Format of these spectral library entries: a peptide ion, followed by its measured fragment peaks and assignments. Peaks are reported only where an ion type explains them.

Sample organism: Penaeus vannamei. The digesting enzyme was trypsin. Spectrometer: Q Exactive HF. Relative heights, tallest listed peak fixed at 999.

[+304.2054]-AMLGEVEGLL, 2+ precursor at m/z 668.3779
> 102.055|189 "imm(E)"
> 132.102|160 "y1"
> 227.175|89 "y2-H2O"
> 245.186|161 "y2"
> 286.140|128 "internal GEV"
> 300.155|77 "internal LGE"
> 376.247|325 "b1"
> 479.292|56 "a2"
> 507.289|359 "b2"
> 620.373|363 "b3"
> 677.396|234 "b4"
> 778.444|96 "a5"
> 806.437|999 "b5"
> 905.507|267 "b6"
> 1034.549|145 "b7"
> 1091.568|487 "b8"
ID confidence: 0.99

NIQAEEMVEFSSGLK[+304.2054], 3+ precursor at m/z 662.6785
> 101.072|90 "imm(Q)"
> 102.055|186 "imm(E)"
> 104.053|114 "imm(M)"
> 200.139|461 "a2"
> 228.134|142 "b2"
> 329.144|56 "internal QAE"
> 356.192|129 "b3"
> 427.229|54 "b4"
> 451.315|999 "y1"
> 458.191|57 "internal QAEE"
> 564.401|254 "y2"
> 621.424|292 "y3"
> 668.292|53 "b6-NH3"
> 685.318|119 "b6"
> 708.457|199 "y4"
> 795.493|161 "y5"
> 799.327|74 "b7-NH3"
> 816.355|80 "b7"
> 942.555|73 "y6"
ID confidence: 0.99

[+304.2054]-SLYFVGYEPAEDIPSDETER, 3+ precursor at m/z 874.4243
> 136.075|999 "imm(Y)"
> 175.119|271 "y1"
> 298.138|145 "internal EPA"
> 413.165|384 "internal PAED"
> 505.327|143 "b2"
> 534.251|157 "y4"
> 668.388|301 "b3"
> 815.466|315 "b4"
> 833.364|715 "y7"
> 914.531|228 "b5"
> 946.444|162 "y8"
> 971.550|297 "b6"
> 1061.474|137 "y9"
> 1263.662|156 "b8"
> 1358.613|165 "y12"
ID confidence: 0.99

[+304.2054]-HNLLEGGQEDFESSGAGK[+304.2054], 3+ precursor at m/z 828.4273
> 101.071|113 "imm(Q)"
> 110.071|219 "imm(H)"
> 244.092|118 "internal EGG"
> 278.657|175 "b2++"
> 305.207|293 "intact tag"
> 335.200|254 "b3++"
> 442.264|241 "b1"
> 451.315|360 "y1"
> 456.262|142 "b5++"
> 508.336|999 "y2"
> 556.307|180 "b2"
> 577.312|147 "b8++"
> 579.373|659 "y3"
> 636.390|256 "y4"
> 641.831|119 "b9++"
> 669.391|227 "b3"
> 690.837|145 "b10-NH3++"
> 699.349|487 "b10++"
> 723.424|233 "y5"
> 782.472|201 "b4"
> 810.470|414 "y6"
> 911.517|233 "b5"
> 939.499|194 "y7"
> 1025.555|99 "b7"
ID confidence: 0.99